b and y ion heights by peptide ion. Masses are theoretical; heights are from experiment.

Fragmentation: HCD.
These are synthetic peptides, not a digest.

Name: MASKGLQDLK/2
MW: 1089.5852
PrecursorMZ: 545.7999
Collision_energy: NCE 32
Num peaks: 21
147.113 48 y1
203.085 32 b2
260.197 100 y2
290.117 12 b3
375.224 11 y3
401.245 9 y7^2+
416.205 5 b8^2+
418.212 6 b4
444.761 42 y8^2+
475.233 5 b5
480.280 42 y9^2+
503.282 9 y4
588.317 9 b6
616.366 9 y5
673.388 100 y6
716.376 6 b7
801.483 25 y7
831.403 58 b8
888.515 66 y8
944.487 8 b9
959.552 33 y9

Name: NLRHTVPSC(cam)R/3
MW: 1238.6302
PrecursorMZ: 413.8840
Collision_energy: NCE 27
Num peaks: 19
175.119 2 y1
228.134 1 b2
260.121 25 y4^2+
261.151 4 b4^2+
309.655 1 y5^2+
311.675 27 b5^2+
335.150 1 y2
361.209 6 b6^2+
384.235 3 b3
422.182 9 y3
506.759 3 y8^2+
519.234 100 y4
521.294 9 b4
533.267 1 b9^2+
563.301 1 y9^2+
618.303 4 y5
622.342 10 b5
719.350 1 y6
721.410 6 b6

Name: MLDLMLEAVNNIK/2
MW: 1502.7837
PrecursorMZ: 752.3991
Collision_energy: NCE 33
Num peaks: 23
147.113 6 y1
245.132 31 b2
260.197 5 y2
360.159 100 b3
374.240 9 y3
450.761 1 y8^2+
473.243 23 b4
488.283 25 y4
516.281 1 y9^2+
587.351 15 y5
604.283 8 b5
658.388 25 y6
717.367 2 b6
787.431 36 y7
846.410 1 b7
900.515 45 y8
917.447 1 b8
1016.516 1 b9
1031.555 30 y9
1144.639 8 y10
1244.601 1 b11
1259.666 18 y11
1372.750 2 y12

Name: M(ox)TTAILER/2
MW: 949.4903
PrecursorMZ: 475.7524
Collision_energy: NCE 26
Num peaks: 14
175.119 13 y1
249.090 42 b2
265.668 3 y4^2+
301.187 1 y5^2+
304.162 14 y2
350.138 5 b3
351.711 3 y6^2+
417.246 55 y3
421.175 5 b4
530.330 47 y4
534.259 2 b5
601.367 68 y5
702.414 100 y6
803.462 21 y7